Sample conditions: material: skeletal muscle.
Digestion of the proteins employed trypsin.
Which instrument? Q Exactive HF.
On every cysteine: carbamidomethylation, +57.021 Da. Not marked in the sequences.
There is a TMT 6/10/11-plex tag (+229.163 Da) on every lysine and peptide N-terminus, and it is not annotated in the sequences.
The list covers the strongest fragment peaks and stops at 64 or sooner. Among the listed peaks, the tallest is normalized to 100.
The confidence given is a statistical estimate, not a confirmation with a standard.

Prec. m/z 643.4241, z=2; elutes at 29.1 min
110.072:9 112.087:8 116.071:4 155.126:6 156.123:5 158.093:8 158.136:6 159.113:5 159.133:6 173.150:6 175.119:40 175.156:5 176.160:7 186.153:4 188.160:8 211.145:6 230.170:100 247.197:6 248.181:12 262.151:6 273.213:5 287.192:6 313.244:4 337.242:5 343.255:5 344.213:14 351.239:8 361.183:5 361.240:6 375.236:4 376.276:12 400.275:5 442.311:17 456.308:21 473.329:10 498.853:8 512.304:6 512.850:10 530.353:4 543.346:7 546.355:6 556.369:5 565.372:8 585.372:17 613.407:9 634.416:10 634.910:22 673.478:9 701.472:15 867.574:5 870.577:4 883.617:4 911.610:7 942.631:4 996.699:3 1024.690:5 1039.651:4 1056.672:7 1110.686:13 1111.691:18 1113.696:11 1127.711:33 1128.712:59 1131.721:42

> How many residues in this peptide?
7 residues in total.

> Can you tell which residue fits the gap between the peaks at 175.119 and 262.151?
The two peaks differ by 87.032; this matches serine (S), residue mass 87.032.

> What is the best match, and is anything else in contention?
1. NKPLISR (fairly confident, 95%)

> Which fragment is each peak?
[(112.087, "imm. R-NH3"), (158.093, "y1-NH3"), (175.119, "y1"), (230.170, "intact tag"), (262.151, "y2"), (344.213, "b1"), (375.236, "y3"), (456.308, "b4²⁺"), (512.850, "b5²⁺"), (556.369, "b6²⁺"), (585.372, "y5"), (634.416, "precursor-H2O²⁺"), (634.910, "precursor-NH3²⁺"), (673.478, "a2"), (701.472, "b2"), (883.617, "a4"), (911.610, "b4"), (942.631, "y6"), (996.699, "a5"), (1024.690, "b5")]

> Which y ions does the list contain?
y1, y2, y3, y5 and y6.